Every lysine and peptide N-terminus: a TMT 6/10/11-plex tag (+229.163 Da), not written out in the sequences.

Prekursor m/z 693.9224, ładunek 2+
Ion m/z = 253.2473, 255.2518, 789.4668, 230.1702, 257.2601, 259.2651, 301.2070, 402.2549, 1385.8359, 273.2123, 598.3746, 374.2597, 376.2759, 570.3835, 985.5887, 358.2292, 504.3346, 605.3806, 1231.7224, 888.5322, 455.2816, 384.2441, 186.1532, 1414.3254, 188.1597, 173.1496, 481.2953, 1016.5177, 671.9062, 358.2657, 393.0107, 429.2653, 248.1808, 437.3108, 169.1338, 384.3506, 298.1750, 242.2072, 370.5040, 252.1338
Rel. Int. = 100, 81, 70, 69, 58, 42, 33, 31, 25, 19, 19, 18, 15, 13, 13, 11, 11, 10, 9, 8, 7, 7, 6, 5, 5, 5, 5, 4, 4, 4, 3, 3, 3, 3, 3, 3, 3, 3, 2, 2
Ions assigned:
cleaved tag 230.1702
a1 273.2123
internal-TPV 298.1750
b1 301.2070
y1-H2O 358.2657
a2 374.2597
y1 376.2759
b2-H2O 384.2441
b2 402.2549
b3-H2O 481.2953
y2 504.3346
a4 570.3835
b4 598.3746
y3 605.3806
y5 789.4668
y6 888.5322
y7 985.5887
Likeliest peptide: ATPVPSTQK
Estimated confidence: 0.99
PTMs: only the fixed ones
Formula: C56[13C]8H109N13[15N]2O18
Theoretical neutral mass: 1385.8284 Da
Error: +1.3 ppm
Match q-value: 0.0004
Neutral mass: 1385.830 Da
Residues the ladder does not order: P5-S6

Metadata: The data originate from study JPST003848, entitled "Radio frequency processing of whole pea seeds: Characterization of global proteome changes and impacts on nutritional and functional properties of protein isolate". The sample originates from Lathyrus oleraceus subsp. oleraceus. Experimental condition: material: seed protein isolate. Digestion enzyme: trypsin. Instrument = Q Exactive.